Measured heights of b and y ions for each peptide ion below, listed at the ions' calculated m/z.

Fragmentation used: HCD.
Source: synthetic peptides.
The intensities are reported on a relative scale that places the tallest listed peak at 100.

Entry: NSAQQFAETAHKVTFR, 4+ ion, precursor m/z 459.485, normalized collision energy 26
175.12, int 3 y1
202.08, int 11 b2
273.12, int 6 b3
363.53, int 1 y9+++
387.21, int 5 y10+++
394.23, int 10 y6++
401.18, int 11 b4
423.24, int 6 y3
429.75, int 7 y7++
436.23, int 6 y11+++
478.92, int 1 y12+++
480.27, int 31 y8++
522.30, int 11 y4
529.24, int 24 b5
544.80, int 55 y9++
580.31, int 100 y10++
650.40, int 11 y5
653.85, int 40 y11++
676.30, int 6 b6
717.88, int 12 y12++
781.91, int 2 y13++
787.46, int 6 y6
858.49, int 1 y7
959.54, int 2 y8

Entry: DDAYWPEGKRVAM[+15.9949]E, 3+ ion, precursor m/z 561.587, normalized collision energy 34
148.06, int 87 y1
231.06, int 65 b2
295.10, int 5 y2
302.10, int 24 b3
403.71, int 4 y7++
468.23, int 5 y8++
516.76, int 100 y9++
609.80, int 38 y10++
691.33, int 15 y11++
726.85, int 13 y12++
806.42, int 11 y7
935.46, int 4 y8
1032.51, int 24 y9

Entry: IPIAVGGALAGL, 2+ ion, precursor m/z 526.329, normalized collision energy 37
132.10, int 83 y1
189.12, int 100 y2
211.14, int 24 b2
260.16, int 11 y3
324.23, int 8 b3
395.27, int 19 b4
494.33, int 17 b5
551.36, int 4 b6
608.38, int 14 b7
679.41, int 97 b8
792.50, int 24 b9

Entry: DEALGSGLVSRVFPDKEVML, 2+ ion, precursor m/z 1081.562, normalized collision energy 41
132.10, int 1 y1
245.08, int 100 b2
263.14, int 5 y2
316.11, int 56 b3
429.20, int 3 b4
486.22, int 2 b5
573.25, int 1 b6
619.35, int 1 y5
630.27, int 2 b7
831.43, int 2 y7
900.96, int 5 b17++
1085.56, int 5 b11
1184.63, int 2 b12
1320.70, int 1 y11
1331.70, int 4 b13
1419.77, int 1 y12
1543.78, int 1 b15